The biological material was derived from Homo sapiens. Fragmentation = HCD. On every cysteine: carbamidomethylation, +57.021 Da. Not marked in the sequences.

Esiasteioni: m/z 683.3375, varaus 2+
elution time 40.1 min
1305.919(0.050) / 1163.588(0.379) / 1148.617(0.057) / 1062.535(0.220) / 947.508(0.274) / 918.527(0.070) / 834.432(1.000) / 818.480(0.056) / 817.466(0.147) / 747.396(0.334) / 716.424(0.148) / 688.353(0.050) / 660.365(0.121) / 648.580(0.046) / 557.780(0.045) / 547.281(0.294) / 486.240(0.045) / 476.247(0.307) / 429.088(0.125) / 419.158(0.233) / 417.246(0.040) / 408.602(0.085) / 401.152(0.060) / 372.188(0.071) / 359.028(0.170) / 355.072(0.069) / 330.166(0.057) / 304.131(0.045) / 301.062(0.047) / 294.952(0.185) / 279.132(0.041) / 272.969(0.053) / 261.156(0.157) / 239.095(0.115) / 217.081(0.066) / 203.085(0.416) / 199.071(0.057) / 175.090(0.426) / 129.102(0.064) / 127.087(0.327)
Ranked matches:
1) AMTDISSLASQNK: confident
Theoretical neutral mass: 1364.6606 Da
Precursor mass error: -0.1 ppm
Intensity explained: 70%
Taxon: Homo sapiens
Precursor neutral mass: 1364.660 Da
Order not fixed by the main ion series: A1-M2, S10-Q11, N12-K13
Interpreted peaks: 129.10 -> y_1-H2O, 175.09 -> a_2, 199.07 -> TD-H2O internal, 203.09 -> b_2, 217.08 -> TD internal, 261.16 -> y_2, 304.13 -> b_3, 330.17 -> TDI internal, 372.19 -> y_3-NH3, 401.15 -> b_4-H2O, 419.16 -> b_4, 476.25 -> y_4, 547.28 -> y_5, 660.37 -> y_6, 747.40 -> y_7, 834.43 -> y_8, 947.51 -> y_9, 1062.54 -> y_10, 1163.59 -> y_11